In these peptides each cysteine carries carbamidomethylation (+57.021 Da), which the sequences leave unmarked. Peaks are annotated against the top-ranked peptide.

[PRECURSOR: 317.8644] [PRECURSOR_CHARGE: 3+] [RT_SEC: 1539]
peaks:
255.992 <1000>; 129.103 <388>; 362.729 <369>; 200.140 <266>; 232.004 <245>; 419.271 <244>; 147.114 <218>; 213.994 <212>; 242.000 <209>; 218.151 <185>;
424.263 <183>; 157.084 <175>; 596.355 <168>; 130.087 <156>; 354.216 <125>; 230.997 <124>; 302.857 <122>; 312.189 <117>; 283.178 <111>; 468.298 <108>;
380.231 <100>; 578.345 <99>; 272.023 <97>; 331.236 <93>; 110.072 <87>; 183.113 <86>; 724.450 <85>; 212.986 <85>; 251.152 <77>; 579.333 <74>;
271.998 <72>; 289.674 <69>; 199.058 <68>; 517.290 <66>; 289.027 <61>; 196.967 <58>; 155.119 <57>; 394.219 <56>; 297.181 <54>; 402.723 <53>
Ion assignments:
147.114: y1
218.151: y2
331.236: y3
468.298: y4
596.355: y5
724.450: y6
362.729: y6^2
419.271: y7^2
129.103: y1-H2O
130.087: y1-NH3
579.333: y5-NH3
354.216: y6-NH3^2
200.140: a2
312.189: p-NH3^3
394.219: int KQH
110.072: H immonium
Proposed peptide: NLKQHLAK
Probability correct: 0.99
Modified residues: none
Molecular formula: C42H74N14O11
Calculated mass: 950.5661 Da
Precursor error: +5.5 ppm
Bond coverage: 7 of 7
Source protein: Protein MCM10 homolog (MCM10, Q7L590)
Position in protein: 532-539

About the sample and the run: The origin of the sample is Homo sapiens. Protease used: trypsin. Note that fragmentation was by HCD.